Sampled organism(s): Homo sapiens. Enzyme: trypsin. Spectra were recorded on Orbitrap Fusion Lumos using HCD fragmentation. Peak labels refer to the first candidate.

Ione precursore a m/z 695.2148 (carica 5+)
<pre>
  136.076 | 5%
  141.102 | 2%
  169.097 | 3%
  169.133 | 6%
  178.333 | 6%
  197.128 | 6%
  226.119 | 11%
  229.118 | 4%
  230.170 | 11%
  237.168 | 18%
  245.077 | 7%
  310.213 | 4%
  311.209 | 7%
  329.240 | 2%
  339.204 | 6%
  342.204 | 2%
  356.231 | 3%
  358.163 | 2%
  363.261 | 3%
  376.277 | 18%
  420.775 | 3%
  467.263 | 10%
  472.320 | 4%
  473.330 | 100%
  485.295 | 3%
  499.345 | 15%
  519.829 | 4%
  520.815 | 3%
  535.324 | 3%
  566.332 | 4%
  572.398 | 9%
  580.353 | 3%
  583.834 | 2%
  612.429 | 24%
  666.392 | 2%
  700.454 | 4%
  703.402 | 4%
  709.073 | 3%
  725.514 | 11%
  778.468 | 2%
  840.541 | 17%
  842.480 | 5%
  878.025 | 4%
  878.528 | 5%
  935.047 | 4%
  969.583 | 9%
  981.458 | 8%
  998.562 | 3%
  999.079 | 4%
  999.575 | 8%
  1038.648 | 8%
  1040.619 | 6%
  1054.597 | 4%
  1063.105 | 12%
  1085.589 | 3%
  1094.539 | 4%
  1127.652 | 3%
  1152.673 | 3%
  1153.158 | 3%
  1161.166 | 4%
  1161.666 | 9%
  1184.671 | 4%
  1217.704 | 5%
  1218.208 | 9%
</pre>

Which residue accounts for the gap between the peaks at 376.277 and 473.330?
Taking the difference yields 97.053, in agreement with proline (P), residue mass 97.053.

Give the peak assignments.
473.330 → y2
612.429 → b4
237.168 → y2++
376.277 → y1
840.541 → b6
499.345 → b3
1063.105 → b16++
230.170 → cleaved tag
725.514 → b5
226.119 → QP internal
467.263 → PAGLQ internal
572.398 → y3
969.583 → b7
1218.208 → b19++ isotope
1161.666 → b18++ isotope
999.575 → b15++ isotope
1038.648 → y8
245.077 → DE internal
339.204 → LPAG internal
1040.619 → b8
197.128 → PV internal
169.133 → PV-CO internal
878.528 → b13++ isotope
1217.704 → b19++
1161.166 → b18++
700.454 → y4
878.025 → b13++
999.079 → b15++
1184.671 → b10
566.332 → PAGLQV internal
935.047 → b14++
229.118 → LD internal
519.829 → y8++
310.213 → PVL internal
1054.597 → b16-NH3++
169.097 → PA internal
535.324 → PVLPAG internal
1127.652 → b9
329.240 → b1
342.204 → LLD internal
358.163 → LDE internal
141.102 → PA-CO internal

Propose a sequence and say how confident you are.
(tmt)-VGILLDEASGVNK(tmt)NQQPVLPAGLQVPK(tmt)
ID confidence: 99%

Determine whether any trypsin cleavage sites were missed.
Count: 1. Location: after K13.

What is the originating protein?
Exosome complex component 10 (EXOSC10, Q01780), residues 124 to 150.

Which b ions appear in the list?
b1, b3, b4, b5, b6, b7, b8, b9, b10, b13, b14, b15, b16, b18 and b19.